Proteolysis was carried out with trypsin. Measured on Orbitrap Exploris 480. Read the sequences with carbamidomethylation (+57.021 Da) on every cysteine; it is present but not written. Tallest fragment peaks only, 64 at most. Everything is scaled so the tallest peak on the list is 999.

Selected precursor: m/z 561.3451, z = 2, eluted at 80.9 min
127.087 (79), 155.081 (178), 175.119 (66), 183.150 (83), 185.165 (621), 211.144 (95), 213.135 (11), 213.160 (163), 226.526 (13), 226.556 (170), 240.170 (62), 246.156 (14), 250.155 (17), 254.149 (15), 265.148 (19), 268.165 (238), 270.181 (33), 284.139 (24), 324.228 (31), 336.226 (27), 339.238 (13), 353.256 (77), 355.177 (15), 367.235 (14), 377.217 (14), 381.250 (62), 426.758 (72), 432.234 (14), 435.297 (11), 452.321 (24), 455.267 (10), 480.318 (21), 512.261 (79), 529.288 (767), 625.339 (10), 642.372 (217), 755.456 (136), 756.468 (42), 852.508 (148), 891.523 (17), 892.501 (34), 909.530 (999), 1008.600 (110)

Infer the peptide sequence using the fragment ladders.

A neutral mass of 1120.676 Da follows from the precursor at m/z 561.3451 with charge 2+.

y series (read from the C-terminus; start 19.018, water plus a proton):
y1 175.119: +156.101 = R
y2 246.156: +71.037 = A
y3 432.234: +186.078 = W
y4 529.288: +97.054 = P
y5 642.372: +113.084 = L/I
y6 755.456: +113.084 = L/I
y7 852.508: +97.052 = P
y8 909.530: +57.022 = G
y9 1008.600: +99.070 = V
How far from the last y ion to MH+? 113.08 = L/I

b series, read from the N-terminus, beginning at a proton (1.007):
b2 213.160: +212.153 = tentatively L/I + V, order unknown
b3 270.181: +57.021 = G
b4 367.235: +97.054 = P
b5 480.318: +113.083 = L/I

IVGPLLPWAR, calculated mass 1120.676 Da, is the peptide that was matched. Caveat: nothing in these steps tells L from I.

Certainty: almost certain, 99%
Marked peaks: 127.087 = internal GP-CO; 155.081 = internal GP; 175.119 = y1; 183.150 = internal PL-CO; 185.165 = a2; 211.144 = internal PL; 213.160 = b2; 246.156 = y2; 254.149 = internal VGP; 268.165 = internal GPL; 270.181 = b3; 284.139 = internal PW; 324.228 = internal PLL; 339.238 = a4; 355.177 = internal PWA; 367.235 = b4; 381.250 = internal GPLL; 426.758 = y7^2; 432.234 = y3; 452.321 = a5; 455.267 = y8^2; 480.318 = b5; 512.261 = y4-NH3; 529.288 = y4; 642.372 = y5; 755.456 = y6; 852.508 = y7; 892.501 = y8-NH3; 909.530 = y8; 1008.600 = y9